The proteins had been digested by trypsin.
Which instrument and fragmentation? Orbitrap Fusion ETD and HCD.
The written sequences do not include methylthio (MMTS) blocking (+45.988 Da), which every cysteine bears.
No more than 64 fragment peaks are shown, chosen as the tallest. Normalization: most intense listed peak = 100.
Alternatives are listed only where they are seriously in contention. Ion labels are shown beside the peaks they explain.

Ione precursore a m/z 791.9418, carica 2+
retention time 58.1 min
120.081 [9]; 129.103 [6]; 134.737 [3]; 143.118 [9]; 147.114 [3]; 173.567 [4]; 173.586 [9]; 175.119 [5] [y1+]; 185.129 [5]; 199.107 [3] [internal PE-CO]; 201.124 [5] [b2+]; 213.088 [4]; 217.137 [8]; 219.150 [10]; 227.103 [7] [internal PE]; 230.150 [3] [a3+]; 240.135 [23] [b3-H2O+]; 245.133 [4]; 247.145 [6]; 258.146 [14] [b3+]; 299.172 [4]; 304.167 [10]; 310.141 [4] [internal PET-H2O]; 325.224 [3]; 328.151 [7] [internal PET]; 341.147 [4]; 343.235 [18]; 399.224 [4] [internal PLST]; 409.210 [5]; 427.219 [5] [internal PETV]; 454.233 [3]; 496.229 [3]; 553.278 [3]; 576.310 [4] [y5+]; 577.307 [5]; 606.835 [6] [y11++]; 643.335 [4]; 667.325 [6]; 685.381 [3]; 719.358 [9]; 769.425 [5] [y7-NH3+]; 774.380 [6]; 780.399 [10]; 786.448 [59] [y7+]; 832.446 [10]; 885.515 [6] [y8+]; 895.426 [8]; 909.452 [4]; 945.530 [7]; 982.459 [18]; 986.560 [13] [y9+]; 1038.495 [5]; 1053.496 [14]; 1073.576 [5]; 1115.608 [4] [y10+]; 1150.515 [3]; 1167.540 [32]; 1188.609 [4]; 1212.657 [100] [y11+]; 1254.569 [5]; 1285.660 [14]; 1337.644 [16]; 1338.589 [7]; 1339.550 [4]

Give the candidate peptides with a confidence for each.
LSGIPETVPLSTVNR, 0.99

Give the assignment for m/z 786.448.
The ion observed at m/z 786.448 is y7+. It represents the last 7 residues (PLSTVNR), charge 1+.

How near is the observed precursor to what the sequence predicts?
Error -2.3 ppm vs. calculated m/z 791.9436.

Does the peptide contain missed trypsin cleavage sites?
None were missed.